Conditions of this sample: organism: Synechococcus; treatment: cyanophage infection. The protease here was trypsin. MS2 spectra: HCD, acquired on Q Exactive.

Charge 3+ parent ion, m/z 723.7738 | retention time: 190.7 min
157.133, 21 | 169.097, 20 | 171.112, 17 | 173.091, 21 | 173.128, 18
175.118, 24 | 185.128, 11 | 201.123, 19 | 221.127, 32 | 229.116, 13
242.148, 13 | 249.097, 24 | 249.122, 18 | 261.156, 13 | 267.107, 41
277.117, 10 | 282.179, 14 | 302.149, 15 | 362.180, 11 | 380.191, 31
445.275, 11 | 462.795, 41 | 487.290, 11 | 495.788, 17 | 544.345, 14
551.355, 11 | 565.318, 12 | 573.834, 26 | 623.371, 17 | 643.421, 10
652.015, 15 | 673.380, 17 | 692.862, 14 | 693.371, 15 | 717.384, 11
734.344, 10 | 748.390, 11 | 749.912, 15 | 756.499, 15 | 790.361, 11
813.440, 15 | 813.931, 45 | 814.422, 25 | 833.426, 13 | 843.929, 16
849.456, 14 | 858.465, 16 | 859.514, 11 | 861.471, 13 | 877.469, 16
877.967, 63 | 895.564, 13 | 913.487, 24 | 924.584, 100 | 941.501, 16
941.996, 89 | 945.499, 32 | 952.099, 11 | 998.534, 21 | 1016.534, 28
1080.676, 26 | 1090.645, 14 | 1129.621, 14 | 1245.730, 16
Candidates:
1) EHILLAK[+57.0215]QVGVPALVVALNK (fair)
Peak labels: 249.097 b2-H2O; 261.156 y2; 267.107 b2; 282.179 internal PAL; 362.180 b3-H2O; 380.191 b3; 445.275 y4; 462.795 y9++; 495.788 b8++; 544.345 y5; 551.355 internal PALVVA; 565.318 b10-NH3++; 573.834 b10++; 623.371 b11++; 756.499 y7; 895.564 y17++; 924.584 y9; 952.099 y18++; 1080.676 y11; 1245.730 b11